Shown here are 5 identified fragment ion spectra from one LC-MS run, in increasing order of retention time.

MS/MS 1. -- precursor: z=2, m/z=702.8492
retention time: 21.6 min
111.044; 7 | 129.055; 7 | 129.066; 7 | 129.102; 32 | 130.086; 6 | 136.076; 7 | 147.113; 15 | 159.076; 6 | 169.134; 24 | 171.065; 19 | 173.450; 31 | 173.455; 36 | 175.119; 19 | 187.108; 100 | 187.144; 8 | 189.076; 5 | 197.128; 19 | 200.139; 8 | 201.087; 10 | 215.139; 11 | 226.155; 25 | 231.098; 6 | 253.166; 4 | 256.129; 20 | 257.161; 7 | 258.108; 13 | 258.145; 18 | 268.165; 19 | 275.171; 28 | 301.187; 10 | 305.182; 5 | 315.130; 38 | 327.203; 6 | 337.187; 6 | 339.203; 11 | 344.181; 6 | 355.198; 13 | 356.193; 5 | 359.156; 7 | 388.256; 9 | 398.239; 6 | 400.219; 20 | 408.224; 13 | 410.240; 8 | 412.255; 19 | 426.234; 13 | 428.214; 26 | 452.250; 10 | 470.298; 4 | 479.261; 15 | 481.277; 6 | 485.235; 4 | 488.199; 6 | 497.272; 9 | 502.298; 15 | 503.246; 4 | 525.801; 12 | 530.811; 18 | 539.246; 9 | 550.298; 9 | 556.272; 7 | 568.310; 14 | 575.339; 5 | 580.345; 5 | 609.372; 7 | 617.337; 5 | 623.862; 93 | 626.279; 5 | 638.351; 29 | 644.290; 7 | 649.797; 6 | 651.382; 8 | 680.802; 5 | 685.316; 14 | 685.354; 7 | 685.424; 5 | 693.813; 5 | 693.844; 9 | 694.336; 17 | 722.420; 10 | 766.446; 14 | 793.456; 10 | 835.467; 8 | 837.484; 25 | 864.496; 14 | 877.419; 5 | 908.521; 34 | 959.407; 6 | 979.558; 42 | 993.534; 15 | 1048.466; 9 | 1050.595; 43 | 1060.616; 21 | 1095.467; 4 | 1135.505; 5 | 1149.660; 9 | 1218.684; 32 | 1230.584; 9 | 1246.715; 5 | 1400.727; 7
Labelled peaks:
m/z 175.119: y1
m/z 694.336: precursor-NH3++
m/z 1230.584: b11
m/z 693.844: precursor-H2O++
m/z 1135.505: y10
m/z 617.337: y6
m/z 877.419: y8
m/z 253.166: b2-NH3
Top candidate: LREEMEAAGKDR
P(correct): 90%
Competing matches: -
Intensity explained: 5%

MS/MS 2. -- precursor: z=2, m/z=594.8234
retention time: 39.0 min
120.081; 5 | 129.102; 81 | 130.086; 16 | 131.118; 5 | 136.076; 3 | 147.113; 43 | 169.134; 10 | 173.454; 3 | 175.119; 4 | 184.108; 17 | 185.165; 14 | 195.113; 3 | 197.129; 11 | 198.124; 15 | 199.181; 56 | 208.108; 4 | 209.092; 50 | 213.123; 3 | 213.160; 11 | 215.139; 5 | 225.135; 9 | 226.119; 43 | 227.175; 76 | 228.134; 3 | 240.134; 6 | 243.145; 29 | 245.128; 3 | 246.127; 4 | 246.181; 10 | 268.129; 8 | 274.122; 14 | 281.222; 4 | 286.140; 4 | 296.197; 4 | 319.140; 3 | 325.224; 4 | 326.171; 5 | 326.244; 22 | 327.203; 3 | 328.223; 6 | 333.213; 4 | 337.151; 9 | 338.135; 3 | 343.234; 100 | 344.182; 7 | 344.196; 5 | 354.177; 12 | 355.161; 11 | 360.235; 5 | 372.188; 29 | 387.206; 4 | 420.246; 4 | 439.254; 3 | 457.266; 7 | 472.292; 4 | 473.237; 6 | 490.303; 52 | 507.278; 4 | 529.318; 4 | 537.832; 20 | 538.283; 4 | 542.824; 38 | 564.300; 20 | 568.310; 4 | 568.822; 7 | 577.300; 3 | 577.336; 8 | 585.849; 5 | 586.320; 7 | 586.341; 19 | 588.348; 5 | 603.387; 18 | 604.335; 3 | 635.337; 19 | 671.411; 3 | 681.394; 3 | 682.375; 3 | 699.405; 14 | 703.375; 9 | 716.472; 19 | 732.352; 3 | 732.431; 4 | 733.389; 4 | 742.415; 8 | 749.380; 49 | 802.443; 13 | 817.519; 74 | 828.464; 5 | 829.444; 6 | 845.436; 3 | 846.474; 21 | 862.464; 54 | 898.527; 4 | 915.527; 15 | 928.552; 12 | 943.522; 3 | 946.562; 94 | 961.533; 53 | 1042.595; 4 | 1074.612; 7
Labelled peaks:
m/z 915.527: y8
m/z 274.122: b2
m/z 802.443: y7
m/z 703.375: y6
m/z 360.235: y3
m/z 588.348: y5
m/z 246.127: a2
m/z 387.206: b3
m/z 538.283: y9++
m/z 175.119: y1
Top candidate: LC(+57.02)LVDIDGKR
P(correct): 90%
Competing matches: -
Intensity explained: 5%
Probably co-isolated: NKETLIFPVK, 2+, precursor 594.85. Ions: y1 147.113, b2 243.145, y2 246.181, y3 343.234, b3 372.188, b4 473.237, y4 490.303, b5 586.320, y5 603.387, b6 699.405, y6 716.472, y7 817.519, b7 846.474, b8 943.522, y8 946.562, b9 1042.595

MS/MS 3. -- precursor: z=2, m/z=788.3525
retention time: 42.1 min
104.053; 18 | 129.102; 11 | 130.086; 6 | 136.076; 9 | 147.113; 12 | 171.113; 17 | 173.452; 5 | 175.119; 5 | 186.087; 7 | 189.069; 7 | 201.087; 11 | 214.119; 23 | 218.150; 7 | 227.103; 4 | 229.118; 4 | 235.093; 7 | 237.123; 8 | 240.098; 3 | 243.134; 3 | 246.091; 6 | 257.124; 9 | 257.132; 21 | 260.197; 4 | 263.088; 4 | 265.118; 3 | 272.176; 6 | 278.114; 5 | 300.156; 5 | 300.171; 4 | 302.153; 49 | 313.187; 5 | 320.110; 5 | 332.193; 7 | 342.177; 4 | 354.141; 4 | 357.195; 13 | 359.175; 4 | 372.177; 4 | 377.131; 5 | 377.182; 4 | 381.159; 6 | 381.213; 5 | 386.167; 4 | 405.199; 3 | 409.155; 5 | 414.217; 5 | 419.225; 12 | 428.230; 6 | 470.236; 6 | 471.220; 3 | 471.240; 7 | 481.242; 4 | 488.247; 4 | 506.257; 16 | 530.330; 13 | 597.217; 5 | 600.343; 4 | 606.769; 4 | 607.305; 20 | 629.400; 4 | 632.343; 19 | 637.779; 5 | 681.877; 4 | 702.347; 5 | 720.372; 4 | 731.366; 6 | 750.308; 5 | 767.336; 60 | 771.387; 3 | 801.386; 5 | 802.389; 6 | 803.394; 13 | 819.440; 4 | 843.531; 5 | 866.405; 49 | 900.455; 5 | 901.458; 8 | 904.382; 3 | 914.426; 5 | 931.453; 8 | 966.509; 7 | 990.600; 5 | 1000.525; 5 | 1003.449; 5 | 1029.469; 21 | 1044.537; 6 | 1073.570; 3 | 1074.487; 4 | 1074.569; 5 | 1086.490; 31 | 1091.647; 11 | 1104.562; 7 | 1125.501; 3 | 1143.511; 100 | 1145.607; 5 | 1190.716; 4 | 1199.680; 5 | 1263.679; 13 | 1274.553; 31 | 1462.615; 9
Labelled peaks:
m/z 1143.511: y11
m/z 767.336: y7
m/z 302.153: b3
m/z 866.405: y8
m/z 1274.553: y12
m/z 1086.490: y10
m/z 1029.469: y9
m/z 607.305: y6
m/z 104.053: imm M
m/z 171.113: b2
m/z 506.257: y5
m/z 147.113: y1
m/z 419.225: y4
m/z 129.102: y1-H2O
m/z 136.076: imm Y
m/z 1462.615: y14
m/z 186.087: int. NA
m/z 235.093: int. MM-CO
m/z 189.069: int. GM
m/z 332.193: y3
m/z 218.150: y2
m/z 130.086: y1-NH3
m/z 246.091: int. MGG
m/z 637.779: y12++
m/z 409.155: int. MGGY
m/z 278.114: int. GGY
m/z 320.110: int. GMM
m/z 377.131: int. GMMG
m/z 750.308: y7-NH3
m/z 377.182: int. GGYV
m/z 488.247: y5-H2O
m/z 263.088: int. MM
m/z 1125.501: y11-H2O
Top candidate: IGMMGGYVC(+57.02)TSSNAK
P(correct): 99%
Competing matches: -
Intensity explained: 57%

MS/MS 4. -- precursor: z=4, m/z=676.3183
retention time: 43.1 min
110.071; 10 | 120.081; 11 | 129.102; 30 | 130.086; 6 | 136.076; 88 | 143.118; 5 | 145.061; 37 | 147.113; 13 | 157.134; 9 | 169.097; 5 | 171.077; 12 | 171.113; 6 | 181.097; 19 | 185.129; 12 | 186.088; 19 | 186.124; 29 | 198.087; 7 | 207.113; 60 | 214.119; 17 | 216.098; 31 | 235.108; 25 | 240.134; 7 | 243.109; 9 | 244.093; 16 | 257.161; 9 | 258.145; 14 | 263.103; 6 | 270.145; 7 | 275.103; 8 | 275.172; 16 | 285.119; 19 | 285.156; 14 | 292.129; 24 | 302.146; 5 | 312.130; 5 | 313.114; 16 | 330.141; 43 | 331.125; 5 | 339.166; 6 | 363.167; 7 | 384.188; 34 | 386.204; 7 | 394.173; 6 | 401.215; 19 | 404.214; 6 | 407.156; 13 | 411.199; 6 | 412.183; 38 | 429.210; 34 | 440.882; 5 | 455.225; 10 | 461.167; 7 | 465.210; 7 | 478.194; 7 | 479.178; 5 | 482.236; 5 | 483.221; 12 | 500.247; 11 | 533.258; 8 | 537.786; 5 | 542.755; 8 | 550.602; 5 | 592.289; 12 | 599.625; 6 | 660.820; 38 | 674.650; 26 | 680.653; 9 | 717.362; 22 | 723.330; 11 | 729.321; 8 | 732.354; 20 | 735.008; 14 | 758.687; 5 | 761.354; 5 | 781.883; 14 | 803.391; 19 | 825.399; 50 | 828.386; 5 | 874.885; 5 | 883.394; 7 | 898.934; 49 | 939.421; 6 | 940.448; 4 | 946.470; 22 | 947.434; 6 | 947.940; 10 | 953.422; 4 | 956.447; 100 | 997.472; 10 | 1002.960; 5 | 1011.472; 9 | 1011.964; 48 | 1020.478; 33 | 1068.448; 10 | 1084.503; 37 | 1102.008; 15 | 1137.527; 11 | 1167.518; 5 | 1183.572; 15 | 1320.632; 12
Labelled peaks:
m/z 956.447: y17++
m/z 136.076: imm Y
m/z 207.113: int. AY-CO
m/z 825.399: y15++
m/z 898.934: y16++
m/z 1011.964: y18-NH3++
m/z 330.141: b4
m/z 412.183: b5-NH3
m/z 660.820: y12++
m/z 1084.503: y10
m/z 145.061: b2
m/z 429.210: b5
m/z 1020.478: y18++
m/z 216.098: b3
m/z 129.102: y1-H2O
m/z 186.124: int. NV-CO
m/z 235.108: int. AY
m/z 292.129: int. YQ
m/z 717.362: y13++
m/z 732.354: y6
m/z 803.391: y7
m/z 186.088: int. AN
m/z 401.215: a5
m/z 214.119: int. NV
m/z 275.172: y2
m/z 244.093: int. QD
m/z 313.114: b4-NH3
m/z 1102.008: y19++
m/z 1183.572: y11
m/z 285.156: int. ANV
m/z 735.008: y19+++
m/z 781.883: y14++
m/z 258.145: y2-NH3
m/z 407.156: int. YQD
m/z 147.113: y1
m/z 483.221: b6-NH3
m/z 592.289: y11++
m/z 1320.632: y12
m/z 500.247: b6
m/z 120.081: imm F
m/z 1137.527: y20++
m/z 947.940: y17-NH3++
m/z 997.472: y9
m/z 110.071: imm H
m/z 1011.472: y18-H2O++
m/z 257.161: y2-H2O
m/z 680.653: y18+++
m/z 243.109: int. GAN
m/z 542.755: y10++
m/z 533.258: y4
m/z 386.204: y3-H2O
m/z 363.167: int. AYQ
m/z 478.194: int. AYQD
m/z 198.087: b3-H2O
m/z 411.199: b5-H2O
m/z 947.434: y17-H2O++
m/z 171.113: int. VA
m/z 404.214: y3
m/z 599.625: y16+++
m/z 263.103: int. DF
m/z 130.086: y1-NH3
m/z 302.146: a4
m/z 440.882: y12+++
m/z 758.687: y20+++
m/z 143.118: int. VA-CO
m/z 482.236: b6-H2O
m/z 479.178: int. DFSE
m/z 312.130: b4-H2O
m/z 550.602: y15+++
m/z 940.448: y8
Top candidate: SGANVAYQDFSEIHVSGHAAQEEQK
P(correct): 99%
Competing matches: -
Intensity explained: 82%

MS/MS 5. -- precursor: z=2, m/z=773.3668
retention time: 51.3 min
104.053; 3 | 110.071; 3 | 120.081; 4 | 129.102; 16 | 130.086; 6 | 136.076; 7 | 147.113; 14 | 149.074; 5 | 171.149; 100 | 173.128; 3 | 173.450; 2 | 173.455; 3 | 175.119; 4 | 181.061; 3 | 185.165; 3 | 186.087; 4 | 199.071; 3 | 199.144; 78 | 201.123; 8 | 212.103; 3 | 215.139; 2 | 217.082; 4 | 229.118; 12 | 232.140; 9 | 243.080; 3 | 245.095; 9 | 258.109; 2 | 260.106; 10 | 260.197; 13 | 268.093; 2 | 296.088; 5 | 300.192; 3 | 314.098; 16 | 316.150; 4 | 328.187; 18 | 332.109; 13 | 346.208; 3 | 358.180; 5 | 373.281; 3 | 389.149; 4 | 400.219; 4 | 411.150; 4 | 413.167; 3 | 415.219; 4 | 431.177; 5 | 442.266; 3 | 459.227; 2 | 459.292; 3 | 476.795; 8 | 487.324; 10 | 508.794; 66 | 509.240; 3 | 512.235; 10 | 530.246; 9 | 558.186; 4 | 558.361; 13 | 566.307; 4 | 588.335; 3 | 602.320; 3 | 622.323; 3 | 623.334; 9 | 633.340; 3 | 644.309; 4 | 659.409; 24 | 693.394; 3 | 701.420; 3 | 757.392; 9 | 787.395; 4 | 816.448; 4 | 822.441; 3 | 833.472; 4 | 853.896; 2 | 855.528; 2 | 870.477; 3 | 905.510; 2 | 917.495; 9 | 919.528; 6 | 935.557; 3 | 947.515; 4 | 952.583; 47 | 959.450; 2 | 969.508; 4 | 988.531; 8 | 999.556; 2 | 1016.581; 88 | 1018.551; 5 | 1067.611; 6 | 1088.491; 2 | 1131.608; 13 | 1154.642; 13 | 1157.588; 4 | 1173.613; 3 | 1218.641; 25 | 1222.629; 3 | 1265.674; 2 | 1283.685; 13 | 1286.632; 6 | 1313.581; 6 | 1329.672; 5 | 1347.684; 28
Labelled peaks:
m/z 129.102: y1-H2O
m/z 147.113: y1
m/z 260.106: b2
m/z 1286.632: y11
m/z 130.086: y1-NH3
m/z 1157.588: y10
m/z 389.149: b3
m/z 969.508: y8
m/z 120.081: imm F
m/z 822.441: y7
m/z 509.240: y4
m/z 104.053: imm M
m/z 243.080: b2-NH3
m/z 622.323: y5
m/z 1222.629: y11-CH4SO
m/z 905.510: y8-CH4SO
Top candidate: MQESTFSLLQM(+15.99)SK
P(correct): 90%
Competing matches: -
Intensity explained: 9%
Probably co-isolated: VVESDPM(+15.99)LTANILK, 2+, precursor 773.41. Ions: b2 199.144, y2 260.197, b3 328.187, y3 373.281, b4 415.219, y4 487.324, b5 530.246, y5 558.361, y6 659.409, y8 919.528, y9 1016.581, y10 1131.608, y11 1218.641, y12 1347.684

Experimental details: The study's record names Sulfurospirillum multivorans and Sulfurospirillum cavolei NBRC 109482. Proteomics of Sulfurospirillum multivorans and Sulfurospirillum cavolei to study fermentative hydrogen production. Cells were grown on pyruvate alone (fermentation) or pyruvate with fumarate as electron acceptor (respiration), and their proteomes were compared to identify the hydrogenase and enzymes involved in fermentation. Sample details: material: cells; extract: crude extract, short SDS gel cleanup. Protease for the digest: trypsin. The spectra come from Orbitrap Fusion, and fragmentation was by HCD.